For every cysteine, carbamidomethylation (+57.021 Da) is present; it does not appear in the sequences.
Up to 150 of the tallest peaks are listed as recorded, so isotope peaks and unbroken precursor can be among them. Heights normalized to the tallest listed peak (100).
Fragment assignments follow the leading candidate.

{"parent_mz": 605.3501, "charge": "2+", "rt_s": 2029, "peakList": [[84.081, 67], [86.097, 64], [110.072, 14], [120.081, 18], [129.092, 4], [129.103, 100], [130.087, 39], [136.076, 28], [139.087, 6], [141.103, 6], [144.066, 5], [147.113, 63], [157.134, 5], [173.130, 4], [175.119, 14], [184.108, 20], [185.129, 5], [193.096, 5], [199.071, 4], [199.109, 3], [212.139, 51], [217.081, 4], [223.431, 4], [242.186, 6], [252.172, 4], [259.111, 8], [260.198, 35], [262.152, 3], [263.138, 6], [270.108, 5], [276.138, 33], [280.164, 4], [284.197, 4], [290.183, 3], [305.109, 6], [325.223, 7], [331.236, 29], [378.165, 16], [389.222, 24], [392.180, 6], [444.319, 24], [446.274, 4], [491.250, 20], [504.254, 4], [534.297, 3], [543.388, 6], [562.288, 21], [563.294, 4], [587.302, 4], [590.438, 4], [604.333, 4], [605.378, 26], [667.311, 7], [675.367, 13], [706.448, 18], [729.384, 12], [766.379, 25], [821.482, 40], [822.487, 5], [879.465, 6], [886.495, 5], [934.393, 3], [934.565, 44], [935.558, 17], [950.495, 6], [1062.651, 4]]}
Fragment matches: 84.08 immonium K-NH3, 86.10 immonium L/I, 129.10 y1-H2O, 130.09 y1-NH3, 136.08 immonium Y, 147.11 y1, 157.13 int. LA-CO, 185.13 int. LA, 212.14 b2-CH4SO, 242.19 y2-H2O, 259.11 b2-NH3, 260.20 y2, 263.14 int. YV, 276.14 b2, 284.20 int. VLA, 325.22 b3-CH4SO, 331.24 y3, 378.17 int. DYV, 389.22 b3, 392.18 int. LDY, 444.32 y4, 491.25 int. LDYV, 504.25 b4, 543.39 y5, 667.31 b5, 706.45 y6, 766.38 b6, 821.48 y7, 822.49 y7 13C, 879.47 b7, 934.57 y8, 950.50 b8, 1062.65 y9
Likeliest peptide: M[Oxidation]KLDYVLALK
Conf.: 99%
Modifications: oxidation on M1
Chemical formula: C56H96N12O15S
Precursor mass error: +1.5 ppm
Explained intensity: 76%
Backbone bonds with an ion: 9 of 9
Protein: 40S ribosomal protein S9 (SMACR_05394, A0A8S8ZKU2)
Location: 89-98
Taxon: Sordaria macrospora

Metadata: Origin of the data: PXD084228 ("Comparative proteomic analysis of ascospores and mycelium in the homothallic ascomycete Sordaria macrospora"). Sample from Sordaria macrospora. Peptides were generated by digestion with trypsin. Fragmentation by HCD; spectra measured on Q Exactive HF.